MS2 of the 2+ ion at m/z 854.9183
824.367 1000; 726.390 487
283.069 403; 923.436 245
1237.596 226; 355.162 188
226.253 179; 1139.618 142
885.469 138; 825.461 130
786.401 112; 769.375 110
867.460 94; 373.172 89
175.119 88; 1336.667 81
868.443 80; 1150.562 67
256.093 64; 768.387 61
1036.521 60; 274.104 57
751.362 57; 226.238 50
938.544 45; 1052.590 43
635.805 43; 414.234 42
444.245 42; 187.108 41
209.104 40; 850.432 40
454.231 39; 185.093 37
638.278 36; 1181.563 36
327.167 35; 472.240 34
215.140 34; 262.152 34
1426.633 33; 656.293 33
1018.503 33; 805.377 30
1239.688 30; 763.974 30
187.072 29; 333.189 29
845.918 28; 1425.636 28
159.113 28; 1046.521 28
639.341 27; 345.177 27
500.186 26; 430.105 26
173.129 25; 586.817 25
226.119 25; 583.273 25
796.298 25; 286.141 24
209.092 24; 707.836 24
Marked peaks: int(SV-CO) at 159.113 | y1 at 175.119 | b2 at 187.072 | int(SV) at 187.108 | b3-H2O at 256.093 | y2 at 262.152 | b3 at 274.104 | y3 at 333.189 | a4 at 345.177 | b4-H2O at 355.162 | b4 at 373.172 | int(VSNL) at 414.234 | a5 at 444.245 | b5-H2O at 454.231 | b5 at 472.240 | y4 at 500.186 | b7-NH3 at 656.293 | y7-H3PO4 at 726.390 | b8-H2O at 768.387 | b8-NH3 at 769.375 | b8 at 786.401 | y7 at 824.367 | y8-H3PO4 at 825.461 | precursor-H2O++ at 845.918 | b9-H2O at 867.460 | b9-NH3 at 868.443 | b9 at 885.469 | y8 at 923.436 | y9-H3PO4 at 938.544 | y9-H2O at 1018.503 | y9 at 1036.521 | y10-H3PO4 at 1052.590 | y11-H3PO4 at 1139.618 | y10 at 1150.562 | y11 at 1237.596 | y12 at 1336.667
Sequences that fit: {"GESVVSNLVPVQS[Phospho]ASR": "secure, 98%"}
Mods: phosphorylation on S13
Elemental formula: C68H118N21O28P
Calculated monoisotopic mass: 1707.8193 Da
Mass error: +1.6 ppm
Explained intensity: 74%
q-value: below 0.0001
Neutral mass: 1707.822 Da
Order not shown by the fragments: G1-E2, P10-Q12

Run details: The sample analysed here came from Arabidopsis thaliana. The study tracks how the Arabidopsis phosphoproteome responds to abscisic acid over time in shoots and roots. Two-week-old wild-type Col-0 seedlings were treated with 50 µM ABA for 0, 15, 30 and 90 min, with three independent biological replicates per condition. Conditions of this sample: strain: Col-0; genotype: wild type; material: shoot; treatment: abscisic acid (ABA); dose: 50 µM; time: 90 min; extract: phosphopeptide enrichment (HAMMOC). Digested with trypsin. Instrument = Q Exactive; fragmentation = HCD.